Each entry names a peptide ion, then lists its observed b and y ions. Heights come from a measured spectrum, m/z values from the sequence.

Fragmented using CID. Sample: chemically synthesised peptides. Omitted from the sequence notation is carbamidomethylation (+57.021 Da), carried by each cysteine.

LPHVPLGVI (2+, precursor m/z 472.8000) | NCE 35
211.144 : 2% = b2
231.170 : 12% = y2
288.192 : 6% = y3
348.203 : 3% = b3
357.719 : 7% = b7^2
401.276 : 4% = y4
407.253 : 100% = b8^2
416.258 : 5% = y8^2
447.271 : 48% = b4
498.329 : 57% = y5
544.324 : 4% = b5
597.397 : 3% = y6
657.408 : 27% = b6
714.430 : 37% = b7
734.456 : 1% = y7
813.498 : 100% = b8
831.509 : 2% = y8

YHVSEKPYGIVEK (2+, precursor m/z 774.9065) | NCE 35
276.155 : 7% = y2
301.130 : 88% = b2
354.700 : 2% = y6^2
375.224 : 12% = y3
400.198 : 66% = b3
403.226 : 2% = y7^2
487.230 : 7% = b4
488.308 : 4% = y4
502.745 : 2% = b8^2
531.795 : 5% = y9^2
545.329 : 8% = y5
575.311 : 3% = y10^2
587.798 : 5% = b10^2
616.273 : 33% = b5
624.845 : 28% = y11^2
637.332 : 7% = b11^2
693.375 : 20% = y12^2
701.854 : 19% = b12^2
708.393 : 3% = y6
744.367 : 25% = b6
805.445 : 66% = y7
933.540 : 46% = y8
1004.484 : 8% = b8
1061.505 : 2% = b9
1062.583 : 17% = y9
1149.615 : 100% = y10
1174.589 : 25% = b10
1248.683 : 77% = y11
1273.658 : 20% = b11
1402.700 : 8% = b12

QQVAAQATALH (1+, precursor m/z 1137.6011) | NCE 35
340.198 : 3% = y3
427.230 : 4% = b4
441.246 : 4% = y4
498.267 : 4% = b5
512.283 : 12% = y5
626.326 : 4% = b6
640.341 : 9% = y6
697.363 : 6% = b7
711.378 : 16% = y7
782.416 : 13% = y8
798.410 : 3% = b8
869.448 : 30% = b9
881.484 : 10% = y9
982.532 : 100% = b10
1009.543 : 13% = y10

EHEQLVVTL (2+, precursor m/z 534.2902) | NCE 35
233.150 : 44% = y2
332.218 : 30% = y3
418.219 : 7% = b7^2
431.286 : 4% = y4
468.743 : 100% = b8^2
469.769 : 2% = y8^2
524.210 : 6% = b4
637.294 : 6% = b5
736.362 : 58% = b6
835.431 : 73% = b7
936.479 : 9% = b8

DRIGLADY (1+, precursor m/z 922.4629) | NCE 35
538.251 : 3% = y5
555.325 : 1% = b5
626.362 : 23% = b6
651.335 : 2% = y6
741.389 : 100% = b7
807.436 : 90% = y7

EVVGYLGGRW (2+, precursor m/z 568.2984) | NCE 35
205.097 : 7% = y1
229.118 : 11% = b2
328.187 : 5% = b3
361.198 : 3% = y2
376.198 : 2% = y6^2
385.208 : 3% = b4
404.709 : 1% = y7^2
418.220 : 18% = y3
454.243 : 45% = y8^2
466.253 : 5% = b9^2
475.241 : 100% = y4
503.777 : 4% = y9^2
548.271 : 15% = b5
588.325 : 77% = y5
661.356 : 21% = b6
718.377 : 6% = b7
751.389 : 13% = y6
808.410 : 43% = y7
907.478 : 25% = y8
931.500 : 19% = b9

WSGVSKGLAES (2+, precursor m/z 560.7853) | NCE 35
235.092 : 6% = y2
274.119 : 29% = b2
306.130 : 6% = y3
331.140 : 9% = b3
408.224 : 62% = b8^2
430.208 : 38% = b4
443.743 : 6% = b9^2
467.746 : 3% = y10^2
476.235 : 12% = y5
508.264 : 100% = b10^2
517.241 : 38% = b5
604.330 : 18% = y6
645.336 : 12% = b6
691.362 : 71% = y7
702.357 : 6% = b7
790.430 : 12% = y8
815.441 : 24% = b8
847.452 : 88% = y9
886.478 : 29% = b9
934.484 : 21% = y10
1015.521 : 6% = b10

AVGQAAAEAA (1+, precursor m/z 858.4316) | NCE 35
356.193 : 3% = b4
427.230 : 10% = b5
432.209 : 29% = y5
498.267 : 7% = b6
569.304 : 6% = b7
688.326 : 62% = y8
698.347 : 31% = b8
769.384 : 100% = b9
787.394 : 27% = y9

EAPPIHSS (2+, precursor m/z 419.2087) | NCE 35
201.087 : 3% = b2
319.169 : 100% = y6^2
330.141 : 6% = y3
443.225 : 3% = y4
540.278 : 32% = y5
637.330 : 10% = y6

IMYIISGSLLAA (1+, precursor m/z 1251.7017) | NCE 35
521.279 : 1% = b4
618.346 : 2% = y7
865.449 : 10% = b8
978.533 : 35% = b9
1007.577 : 2% = y10
1091.617 : 65% = b10
1162.654 : 100% = b11

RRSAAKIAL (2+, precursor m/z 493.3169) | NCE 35
203.139 : 7% = y2
236.143 : 2% = b4^2
271.662 : 7% = b5^2
313.210 : 12% = b2
335.709 : 54% = b6^2
392.251 : 37% = b7^2
415.266 : 24% = y8^2
427.770 : 100% = b8^2
444.318 : 7% = y4
471.279 : 12% = b4
542.316 : 15% = b5
586.392 : 5% = y6
670.411 : 10% = b6
673.424 : 5% = y7
829.525 : 2% = y8

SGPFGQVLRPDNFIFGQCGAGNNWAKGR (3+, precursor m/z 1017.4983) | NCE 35
360.235 : 8% = y3
366.201 : 2% = y6^2
389.182 : 3% = b4
423.222 : 2% = y7^2
431.272 : 14% = y4
446.203 : 8% = b5
451.733 : 2% = y8^2
471.761 : 3% = b9^2
487.252 : 5% = y9^2
515.763 : 5% = y10^2
574.262 : 6% = b6
577.801 : 5% = b11^2
595.778 : 12% = y11^2
617.352 : 15% = y5
634.823 : 6% = b12^2
659.807 : 8% = y12^2
673.330 : 6% = b7
688.318 : 30% = y13^2
708.357 : 39% = b13^2
731.395 : 18% = y6
761.852 : 44% = y14^2
764.899 : 20% = b14^2
786.414 : 10% = b8
818.394 : 20% = y15^2
838.433 : 20% = b15^2
845.438 : 17% = y7
866.944 : 9% = b16^2
891.928 : 9% = y16^2
902.459 : 56% = y8
930.973 : 13% = b17^2
942.516 : 100% = b9
948.950 : 71% = y17^2
973.496 : 35% = y9
1006.463 : 47% = y18^2
1030.518 : 53% = y10
1039.568 : 10% = b10
1054.990 : 53% = y19^2
1075.018 : 15% = b20^2
1103.529 : 16% = b21^2
1133.040 : 40% = y20^2
1154.595 : 57% = b11
1160.550 : 8% = b22^2
1189.582 : 45% = y21^2
1190.548 : 70% = y11
1217.572 : 7% = b23^2
1239.116 : 13% = y22^2
1268.638 : 10% = b12
1303.146 : 19% = y23^2
1310.611 : 14% = b24^2
1318.607 : 10% = y12
1331.656 : 40% = y24^2
1346.130 : 11% = b25^2
1375.628 : 47% = y13
1405.191 : 17% = y25^2
1410.177 : 13% = b26^2
1415.707 : 16% = b13
1438.688 : 12% = b27^2
1453.717 : 4% = y26^2
1482.228 : 2% = y27^2
1522.697 : 40% = y14
1528.791 : 34% = b14
1635.781 : 4% = y15
1675.859 : 20% = b15
1732.881 : 6% = b16
1782.849 : 1% = y16
1860.939 : 8% = b17
1896.892 : 4% = y17

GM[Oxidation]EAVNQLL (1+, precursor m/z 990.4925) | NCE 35
405.144 : 1% = b4
487.287 : 9% = y4
504.212 : 7% = b5
586.356 : 3% = y5
618.255 : 6% = b6
657.393 : 5% = y6
746.314 : 56% = b7
786.436 : 8% = y7
859.398 : 100% = b8
933.471 : 3% = y8